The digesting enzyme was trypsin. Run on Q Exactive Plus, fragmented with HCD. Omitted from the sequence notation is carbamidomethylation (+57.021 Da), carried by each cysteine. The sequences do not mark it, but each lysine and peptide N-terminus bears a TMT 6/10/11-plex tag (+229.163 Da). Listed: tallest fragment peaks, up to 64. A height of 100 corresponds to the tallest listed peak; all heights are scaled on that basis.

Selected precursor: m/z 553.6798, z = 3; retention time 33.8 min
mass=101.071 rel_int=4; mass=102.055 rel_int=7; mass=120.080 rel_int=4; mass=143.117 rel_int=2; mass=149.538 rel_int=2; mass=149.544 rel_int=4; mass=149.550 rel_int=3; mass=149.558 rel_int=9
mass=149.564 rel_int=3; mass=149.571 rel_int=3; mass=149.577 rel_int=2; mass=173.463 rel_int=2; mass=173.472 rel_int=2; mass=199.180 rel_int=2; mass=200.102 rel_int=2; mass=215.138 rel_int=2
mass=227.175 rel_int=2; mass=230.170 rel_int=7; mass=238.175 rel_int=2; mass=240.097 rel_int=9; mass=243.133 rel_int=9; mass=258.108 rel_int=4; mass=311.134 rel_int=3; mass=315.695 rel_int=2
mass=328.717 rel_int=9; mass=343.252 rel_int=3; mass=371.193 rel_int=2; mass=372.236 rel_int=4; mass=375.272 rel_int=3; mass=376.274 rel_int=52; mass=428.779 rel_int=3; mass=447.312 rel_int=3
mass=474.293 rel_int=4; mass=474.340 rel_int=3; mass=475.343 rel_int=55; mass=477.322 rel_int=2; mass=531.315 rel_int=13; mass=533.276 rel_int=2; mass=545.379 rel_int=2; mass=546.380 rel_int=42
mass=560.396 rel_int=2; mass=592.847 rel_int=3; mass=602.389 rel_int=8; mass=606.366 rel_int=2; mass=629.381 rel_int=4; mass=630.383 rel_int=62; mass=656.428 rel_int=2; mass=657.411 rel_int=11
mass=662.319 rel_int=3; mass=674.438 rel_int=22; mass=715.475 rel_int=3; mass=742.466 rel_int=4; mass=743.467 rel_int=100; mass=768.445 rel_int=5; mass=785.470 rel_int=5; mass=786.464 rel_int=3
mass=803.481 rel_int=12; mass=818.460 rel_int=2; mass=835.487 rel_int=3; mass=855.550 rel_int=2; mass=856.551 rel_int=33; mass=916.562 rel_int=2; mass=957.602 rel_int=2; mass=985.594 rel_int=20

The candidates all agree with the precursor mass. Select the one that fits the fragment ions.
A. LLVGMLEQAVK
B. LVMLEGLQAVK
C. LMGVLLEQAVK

Answer: C (LMGVLLEQAVK).

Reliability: almost certain, 99%
Peaks accounted for:
743.467	b5
630.383	b4
475.343	y2
376.274	y1
546.380	y3
856.551	b6
674.438	y4
985.594	b7
531.315	b3
803.481	y5
657.411	y4-NH3
243.133	internal LE
240.097	internal EQ-H2O
602.389	a4
102.055	imm(E)
230.170	whole tag
785.470	y5-H2O
258.108	internal EQ
101.071	imm(Q)
474.293	b2
715.475	a5
343.252	b1
656.428	y4-H2O
199.180	internal LL-CO
371.193	internal LEQ
957.602	a7
215.138	internal LE-CO
227.175	internal LL
916.562	y6
200.102	internal QA
238.175	y2++